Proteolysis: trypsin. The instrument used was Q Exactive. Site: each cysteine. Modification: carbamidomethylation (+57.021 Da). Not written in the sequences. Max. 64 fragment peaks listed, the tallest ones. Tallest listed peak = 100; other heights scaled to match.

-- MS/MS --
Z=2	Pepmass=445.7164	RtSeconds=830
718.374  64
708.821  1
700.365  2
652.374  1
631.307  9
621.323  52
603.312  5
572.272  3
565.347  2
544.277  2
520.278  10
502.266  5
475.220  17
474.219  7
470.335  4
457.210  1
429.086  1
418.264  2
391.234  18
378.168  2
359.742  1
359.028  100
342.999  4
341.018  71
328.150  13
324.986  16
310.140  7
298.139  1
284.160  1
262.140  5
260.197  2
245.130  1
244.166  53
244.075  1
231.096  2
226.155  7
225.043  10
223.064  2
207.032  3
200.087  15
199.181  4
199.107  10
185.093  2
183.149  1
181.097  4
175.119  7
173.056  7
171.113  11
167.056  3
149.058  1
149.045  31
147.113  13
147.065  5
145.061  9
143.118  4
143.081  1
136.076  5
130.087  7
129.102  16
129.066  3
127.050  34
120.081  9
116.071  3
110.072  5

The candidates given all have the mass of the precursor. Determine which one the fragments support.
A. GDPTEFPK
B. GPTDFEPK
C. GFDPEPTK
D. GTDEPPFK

A
How many b and y ions match? 7 for A, 3 for B, 1 for C and 2 for D.

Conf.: secure
Assignments: [(147.11, "y1"), (244.17, "y2"), (391.23, "y3"), (520.28, "y4"), (621.32, "y5"), (718.37, "y6"), (173.06, "b2"), (129.10, "y1-H2O"), (130.09, "y1-NH3"), (226.16, "y2-H2O"), (502.27, "y4-H2O"), (603.31, "y5-H2O"), (700.37, "y6-H2O"), (145.06, "a2"), (310.14, "int. PTE-H2O"), (328.15, "int. PTE"), (378.17, "int. TEF"), (475.22, "int. PTEF"), (572.27, "int. PTEFP"), (120.08, "immonium F")]